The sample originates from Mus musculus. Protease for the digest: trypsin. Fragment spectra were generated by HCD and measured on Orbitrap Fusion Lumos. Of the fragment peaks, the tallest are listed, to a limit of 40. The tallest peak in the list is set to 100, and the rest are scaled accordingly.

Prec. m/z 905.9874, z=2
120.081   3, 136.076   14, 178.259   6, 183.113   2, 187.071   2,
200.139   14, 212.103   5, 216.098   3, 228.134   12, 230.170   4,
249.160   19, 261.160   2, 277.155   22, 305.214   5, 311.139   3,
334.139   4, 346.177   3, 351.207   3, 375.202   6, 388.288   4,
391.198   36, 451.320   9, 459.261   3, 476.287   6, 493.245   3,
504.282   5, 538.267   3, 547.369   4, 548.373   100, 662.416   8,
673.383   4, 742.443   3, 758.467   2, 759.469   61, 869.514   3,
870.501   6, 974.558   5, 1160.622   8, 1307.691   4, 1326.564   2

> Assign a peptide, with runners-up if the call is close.
YLNIFGESQPNPK[TMTpro]
Reliability: 99%

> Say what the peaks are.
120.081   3 F immonium, 136.076   14 Y immonium, 178.259   6 unknown, 183.113   2 unknown, 187.071   2 internal GE,
200.139   14 internal LN-CO, 212.103   5 internal PN, 216.098   3 internal SQ, 228.134   12 internal LN, 230.170   4 unknown,
249.160   19 a2, 261.160   2 internal IF, 277.155   22 b2, 305.214   5 whole tag, 311.139   3 unknown,
334.139   4 internal FGE, 346.177   3 unknown, 351.207   3 unknown, 375.202   6 internal NIF, 388.288   4 unknown,
391.198   36 b3, 451.320   9 y1, 459.261   3 unknown, 476.287   6 a4, 493.245   3 unknown,
504.282   5 b4, 538.267   3 unknown, 547.369   4 unknown, 548.373   100 y2, 662.416   8 y3,
673.383   4 unknown, 742.443   3 y4-NH3, 758.467   2 unknown, 759.469   61 y4, 869.514   3 unknown,
870.501   6 y5-NH3, 974.558   5 y6, 1160.622   8 y8, 1307.691   4 y9, 1326.564   2 unknown

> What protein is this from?
Electrogenic aspartate/glutamate antiporter SLC25A13, mitochondrial (Slc25a13, Q9QXX4), residues 44 to 56.

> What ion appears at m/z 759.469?
The ion observed at m/z 759.469 is y4. It represents the last 4 residues (PNPK), charge 1+.

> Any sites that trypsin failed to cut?
Missed cleavages: none.

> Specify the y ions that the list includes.
y1, y2, y3, y4, y6, y8 and y9.